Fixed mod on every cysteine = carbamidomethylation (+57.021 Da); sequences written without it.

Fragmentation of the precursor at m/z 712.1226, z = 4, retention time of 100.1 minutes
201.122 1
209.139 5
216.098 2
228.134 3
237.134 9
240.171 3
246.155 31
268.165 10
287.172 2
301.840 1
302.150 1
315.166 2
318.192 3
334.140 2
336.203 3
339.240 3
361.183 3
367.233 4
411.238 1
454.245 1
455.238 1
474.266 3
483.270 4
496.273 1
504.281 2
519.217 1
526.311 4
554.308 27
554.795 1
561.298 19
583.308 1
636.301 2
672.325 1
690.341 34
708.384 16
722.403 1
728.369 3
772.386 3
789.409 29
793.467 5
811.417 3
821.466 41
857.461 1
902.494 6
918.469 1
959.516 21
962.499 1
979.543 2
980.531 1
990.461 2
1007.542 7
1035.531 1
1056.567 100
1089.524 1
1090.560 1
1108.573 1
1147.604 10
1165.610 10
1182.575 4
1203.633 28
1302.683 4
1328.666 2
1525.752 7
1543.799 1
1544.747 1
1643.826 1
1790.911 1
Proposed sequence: HVVFAPGLWTGYSGAVFPGLVESIDAR, probability 99%
Monoisotopic mass: 2844.4599 Da | Share of listed intensity explained: 91% | Cleavages seen: 21 of 26 | From protein: Uncharacterized protein (SMACR_02840, A0A8S8ZV32) | Position in protein: 757-783
Peak identities: 246.155 is y2, 361.183 is y3, 474.266 is y4, 561.298 is y5, 690.341 is y6, 789.409 is y7, 902.494 is y8, 959.516 is y9, 1056.567 is y10, 1203.633 is y11, 237.134 is b2, 336.203 is b3, 483.270 is b4, 554.308 is b5, 708.384 is b7, 821.466 is b8, 411.238 is b8(2+), 1007.542 is b9, 504.281 is b9(2+), 554.795 is b10(2+), 1165.610 is b11, 583.308 is b11(2+), 1328.666 is b12, 772.386 is b15(2+), 672.325 is y6-H2O, 318.192 is b3-H2O, 1147.604 is b11-H2O, 1525.752 is b15-H2O, 209.139 is a2, 526.311 is a5, 793.467 is a8, 201.122 is int(SI), 216.098 is int(SGA), 228.134 is int(GAV), 268.165 is int(PGL), 302.150 is int(FPG), 315.166 is int(SGAV), 367.233 is int(PGLV), 454.245 is int(PGLW), 496.273 is int(PGLVE)

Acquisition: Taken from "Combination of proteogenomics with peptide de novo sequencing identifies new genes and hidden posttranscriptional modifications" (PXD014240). The analysed material came from Sordaria macrospora. The sample: strain: R19027 (wild type); genotype: wild type; genome: PRJNA391581; material: mycelium; time: 7 days; medium: BMM liquid medium; method: trypsin digestion, pH 8. Digested with trypsin.